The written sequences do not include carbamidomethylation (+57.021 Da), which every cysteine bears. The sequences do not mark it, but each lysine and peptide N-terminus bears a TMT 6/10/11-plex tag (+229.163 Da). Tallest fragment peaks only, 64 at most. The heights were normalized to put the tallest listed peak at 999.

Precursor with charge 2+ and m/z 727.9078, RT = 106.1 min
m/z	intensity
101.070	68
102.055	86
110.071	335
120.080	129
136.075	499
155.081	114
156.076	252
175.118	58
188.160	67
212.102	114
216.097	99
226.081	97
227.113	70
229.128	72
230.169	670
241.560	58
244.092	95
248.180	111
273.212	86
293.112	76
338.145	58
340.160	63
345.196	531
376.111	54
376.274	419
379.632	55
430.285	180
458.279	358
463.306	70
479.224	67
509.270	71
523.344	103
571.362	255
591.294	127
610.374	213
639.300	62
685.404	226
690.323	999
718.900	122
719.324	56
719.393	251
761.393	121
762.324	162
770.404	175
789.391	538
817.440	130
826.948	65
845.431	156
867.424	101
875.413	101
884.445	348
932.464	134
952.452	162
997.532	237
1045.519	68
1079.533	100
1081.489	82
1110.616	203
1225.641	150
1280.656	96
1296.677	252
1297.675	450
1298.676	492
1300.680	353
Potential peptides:
  DLLNCSFK - near certain
Explained intensity: 41%
Cleavages seen: 7 of 7
Protein: Nicotinamide phosphoribosyltransferase (NAMPT, A0ABI7XB65)
Organism: Felis catus
Measured neutral mass: 1453.801 Da
Peak identities: immonium F = 120.080, cleaved tag = 230.169, b1 = 345.196, y1 = 376.274, a2 = 430.285, b2 = 458.279, y2 = 523.344, b3 = 571.362, y3 = 610.374, b4 = 685.404, precursor-H2O 2+ = 718.900, precursor-NH3 2+ = 719.393, y4 = 770.404, a5 = 817.440, b5 = 845.431, y5-NH3 = 867.424, y5 = 884.445, b6 = 932.464, y6 = 997.532, b7 = 1079.533, y7 = 1110.616

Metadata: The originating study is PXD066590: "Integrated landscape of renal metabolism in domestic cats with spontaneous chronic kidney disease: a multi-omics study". Material from Felis catus was analysed. Sample conditions: material: kidney cortex. Protease for the digest: trypsin. Mass spectrometer: Orbitrap Fusion Lumos.